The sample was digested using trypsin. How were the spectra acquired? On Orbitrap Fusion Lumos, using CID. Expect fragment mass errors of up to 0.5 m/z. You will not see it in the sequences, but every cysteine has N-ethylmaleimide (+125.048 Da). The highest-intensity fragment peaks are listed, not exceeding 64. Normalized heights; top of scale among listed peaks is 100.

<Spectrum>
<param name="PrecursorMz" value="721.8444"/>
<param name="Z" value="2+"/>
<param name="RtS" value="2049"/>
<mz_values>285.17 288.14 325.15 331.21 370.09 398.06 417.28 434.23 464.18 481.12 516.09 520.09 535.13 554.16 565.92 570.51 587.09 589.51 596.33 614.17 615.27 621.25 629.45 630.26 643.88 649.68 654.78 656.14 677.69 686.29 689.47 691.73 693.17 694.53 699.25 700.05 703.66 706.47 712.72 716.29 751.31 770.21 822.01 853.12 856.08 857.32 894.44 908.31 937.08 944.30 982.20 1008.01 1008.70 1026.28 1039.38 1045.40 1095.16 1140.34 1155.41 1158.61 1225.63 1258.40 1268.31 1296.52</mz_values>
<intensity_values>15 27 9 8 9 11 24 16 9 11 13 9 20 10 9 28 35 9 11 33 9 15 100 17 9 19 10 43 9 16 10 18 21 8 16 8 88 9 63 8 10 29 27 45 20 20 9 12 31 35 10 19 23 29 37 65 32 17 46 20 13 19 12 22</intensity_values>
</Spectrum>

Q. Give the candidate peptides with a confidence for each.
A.
1) SGASTGEHEAVELR	near certain

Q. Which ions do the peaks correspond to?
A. 288.14: y2, 417.28: y3, 516.09: y4, 587.09: y5, 716.29: y6, 853.12: y7, 982.20: y8, 1039.38: y9, 1140.34: y10, 614.17: y11²⁺, 649.68: y12²⁺, 856.08: b9, 1026.28: b11, 1155.41: b12, 1268.31: b13, 699.25: y6-NH3 or a8, 712.72: p-H2O²⁺

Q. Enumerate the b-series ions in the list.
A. b9, b11, b12 and b13.